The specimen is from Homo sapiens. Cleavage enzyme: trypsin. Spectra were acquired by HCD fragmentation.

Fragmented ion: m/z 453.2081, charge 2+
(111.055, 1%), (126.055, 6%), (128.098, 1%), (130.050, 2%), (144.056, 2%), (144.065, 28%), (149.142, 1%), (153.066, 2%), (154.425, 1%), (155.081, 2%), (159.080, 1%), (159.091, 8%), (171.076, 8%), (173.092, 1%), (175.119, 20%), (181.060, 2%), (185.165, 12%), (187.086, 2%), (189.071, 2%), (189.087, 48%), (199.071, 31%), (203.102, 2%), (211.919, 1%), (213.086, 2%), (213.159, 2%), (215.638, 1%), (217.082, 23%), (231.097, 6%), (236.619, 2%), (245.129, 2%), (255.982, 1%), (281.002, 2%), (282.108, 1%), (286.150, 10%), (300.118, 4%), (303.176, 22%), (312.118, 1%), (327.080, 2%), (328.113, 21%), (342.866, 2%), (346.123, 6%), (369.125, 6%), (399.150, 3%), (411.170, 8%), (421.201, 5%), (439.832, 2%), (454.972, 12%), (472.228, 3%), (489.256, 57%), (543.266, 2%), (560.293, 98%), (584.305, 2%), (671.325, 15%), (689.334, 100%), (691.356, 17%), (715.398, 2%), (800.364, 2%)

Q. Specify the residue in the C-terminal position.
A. Arginine [R].

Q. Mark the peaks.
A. 159.091 imm W, 175.119 y1, 189.087 a2, 199.071 b2-18, 203.102 internal TE-28, 213.086 internal TE-18, 217.082 b2, 231.097 internal TE, 286.150 y2-17, 303.176 y2, 328.113 b3-18, 346.123 b3, 399.150 b4-18, 472.228 y3-17, 489.256 y3, 543.266 y4-17, 560.293 y4, 671.325 y5-18, 689.334 y5

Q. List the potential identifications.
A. DTEAWQR (prob. 99%)

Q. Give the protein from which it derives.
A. Endonuclease V (ENDOV, Q8N8Q3), residues 32 to 38.

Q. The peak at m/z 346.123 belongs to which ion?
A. m/z 346.123, ion b3, the first 3 residues (DTE), charge 1+.